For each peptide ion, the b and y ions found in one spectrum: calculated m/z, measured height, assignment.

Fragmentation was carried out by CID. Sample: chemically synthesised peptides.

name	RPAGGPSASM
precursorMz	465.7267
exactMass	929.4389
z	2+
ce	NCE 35
1. 150.058 <21> <y1+>
2. 237.090 <49> <y2+>
3. 254.161 <7> <b2+>
4. 308.127 <4> <y3+>
5. 325.198 <7> <b3+>
6. 347.685 <20> <b8++>
7. 382.220 <28> <b4+>
8. 391.201 <100> <b9++>
9. 439.241 <8> <b5+>
10. 492.212 <6> <y5+>
11. 549.234 <3> <y6+>
12. 606.255 <6> <y7+>
13. 623.326 <17> <b7+>
14. 677.292 <4> <y8+>
15. 694.363 <90> <b8+>
16. 781.395 <55> <b9+>

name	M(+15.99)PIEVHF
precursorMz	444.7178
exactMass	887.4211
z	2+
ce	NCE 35
1. 166.086 <18> <y1+>
2. 245.095 <22> <b2+>
3. 266.132 <4> <y4++>
4. 303.145 <38> <y2+>
5. 322.674 <5> <y5++>
6. 358.180 <21> <b3+>
7. 362.178 <100> <b6++>
8. 371.200 <53> <y6++>
9. 402.214 <45> <y3+>
10. 487.222 <17> <b4+>
11. 531.256 <40> <y4+>
12. 586.291 <18> <b5+>
13. 644.340 <53> <y5+>
14. 723.349 <23> <b6+>
15. 741.393 <35> <y6+>

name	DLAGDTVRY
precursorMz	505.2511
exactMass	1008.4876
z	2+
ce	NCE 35
1. 182.081 <53> <y1+>
2. 229.118 <53> <b2+>
3. 269.653 <4> <y4++>
4. 300.155 <35> <b3+>
5. 338.182 <22> <y2+>
6. 357.177 <10> <b4+>
7. 391.196 <27> <y7++>
8. 414.714 <41> <b8++>
9. 437.251 <10> <y3+>
10. 447.738 <6> <y8++>
11. 472.204 <14> <b5+>
12. 538.298 <20> <y4+>
13. 573.251 <6> <b6+>
14. 653.325 <14> <y5+>
15. 672.320 <8> <b7+>
16. 710.347 <73> <y6+>
17. 781.384 <100> <y7+>
18. 828.421 <65> <b8+>

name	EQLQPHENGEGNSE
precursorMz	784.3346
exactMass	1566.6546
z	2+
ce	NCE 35
1. 235.092 <3> <y2+>
2. 258.108 <4> <b2+>
3. 349.135 <1> <y3+>
4. 371.193 <8> <b3+>
5. 406.157 <2> <y4+>
6. 499.251 <7> <b4+>
7. 517.239 <2> <b9++>
8. 535.199 <3> <y5+>
9. 581.760 <5> <b10++>
10. 592.221 <7> <y6+>
11. 599.242 <6> <y11++>
12. 655.784 <15> <y12++>
13. 667.292 <6> <b12++>
14. 706.264 <5> <y7+>
15. 710.808 <12> <b13++>
16. 719.813 <3> <y13++>
17. 733.363 <3> <b6+>
18. 835.306 <9> <y8+>
19. 862.405 <4> <b7+>
20. 972.365 <3> <y9+>
21. 976.448 <5> <b8+>
22. 1033.470 <5> <b9+>
23. 1069.418 <100> <y10+>
24. 1162.512 <10> <b10+>
25. 1197.477 <13> <y11+>
26. 1219.534 <2> <b11+>
27. 1310.561 <8> <y12+>
28. 1333.577 <2> <b12+>

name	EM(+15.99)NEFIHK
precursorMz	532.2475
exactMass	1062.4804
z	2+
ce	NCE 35
1. 277.085 <11> <b2+>
2. 284.172 <68> <y2+>
3. 391.128 <19> <b3+>
4. 394.208 <14> <y6++>
5. 397.256 <39> <y3+>
6. 459.195 <7> <b7++>
7. 467.726 <93> <y7++>
8. 520.171 <11> <b4+>
9. 544.324 <100> <y4+>
10. 667.239 <9> <b5+>
11. 673.367 <16> <y5+>
12. 780.323 <22> <b6+>
13. 787.410 <81> <y6+>
14. 917.382 <66> <b7+>

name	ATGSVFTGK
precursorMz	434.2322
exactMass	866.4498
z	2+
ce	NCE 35
1. 147.113 <1> <y1+>
2. 173.092 <26> <b2+>
3. 204.134 <2> <y2+>
4. 226.629 <2> <y4++>
5. 305.182 <5> <y3+>
6. 317.146 <4> <b4+>
7. 348.190 <2> <y7++>
8. 398.714 <15> <y8++>
9. 416.214 <15> <b5+>
10. 452.250 <15> <y4+>
11. 551.319 <9> <y5+>
12. 563.282 <2> <b6+>
13. 638.351 <6> <y6+>
14. 664.330 <1> <b7+>
15. 695.372 <100> <y7+>
16. 721.352 <3> <b8+>
17. 796.420 <3> <y8+>